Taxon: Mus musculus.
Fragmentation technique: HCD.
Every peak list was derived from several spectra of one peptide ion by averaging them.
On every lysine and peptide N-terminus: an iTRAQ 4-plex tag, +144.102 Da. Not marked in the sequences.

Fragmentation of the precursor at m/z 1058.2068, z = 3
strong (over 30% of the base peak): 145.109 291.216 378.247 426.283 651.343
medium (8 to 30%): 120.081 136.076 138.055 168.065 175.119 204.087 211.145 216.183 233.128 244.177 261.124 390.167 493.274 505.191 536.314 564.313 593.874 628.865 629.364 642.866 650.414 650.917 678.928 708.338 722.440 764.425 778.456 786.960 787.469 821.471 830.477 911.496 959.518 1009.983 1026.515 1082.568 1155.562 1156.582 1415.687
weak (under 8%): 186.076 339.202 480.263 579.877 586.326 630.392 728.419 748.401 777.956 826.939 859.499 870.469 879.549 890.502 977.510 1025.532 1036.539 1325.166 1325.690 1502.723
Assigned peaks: 291.216 (y1), 378.247 (y2), 493.274 (y3), 564.313 (y4), 651.343 (y5), 764.425 (y6), 911.496 (y7), 1026.515 (y8), 1155.562 (y9), 1415.687 (y11), 708.338 (y11²⁺), 1502.723 (y12), 1325.166 (y23²⁺), 244.177 (b1), 890.502 (b6), 977.510 (b7), 586.326 (b9²⁺), 642.866 (b10²⁺), 426.283 (b3-H3PO4), 879.549 (b7-H3PO4), 959.518 (b7-H2O), 480.263 (b7-H2O²⁺), 593.874 (b10-H3PO4²⁺), 650.414 (b11-H3PO4²⁺), 678.928 (b12-H3PO4²⁺), 722.440 (b13-H3PO4²⁺), 786.960 (b14-H3PO4²⁺), 826.939 (b14-H2O²⁺), 830.477 (b15-H3PO4²⁺), 870.469 (b15-H2O²⁺), 1082.568 (b19-H3PO4²⁺), 216.183 (a1), 1025.532 (prec-H3PO4³⁺), 211.145 (internal-PL), 233.128 (internal-PY-CO), 261.124 (internal-PY), 390.167 (internal-PYE), 505.191 (internal-PYED), 120.081 (immonium F), 136.076 (immonium Y), 145.109 (tag ion), 650.917 (b11-H3PO4²⁺ 13C), 787.469 (b14-H3PO4²⁺ 13C), 1156.582 (y9 13C)
ID: VLS(+79.97)PLRSPPLLGSESPYEDFLSADSK
Reliability: firm, 99%
Mods: phosphorylation on S3
Calculated monoisotopic mass: 3171.5984 Da
Backbone bonds with an ion: 17 of 25
Protein's organism: Mus musculus
Residues the ladder does not order: L2-S3, P4-R6, L11-E14, P16-Y17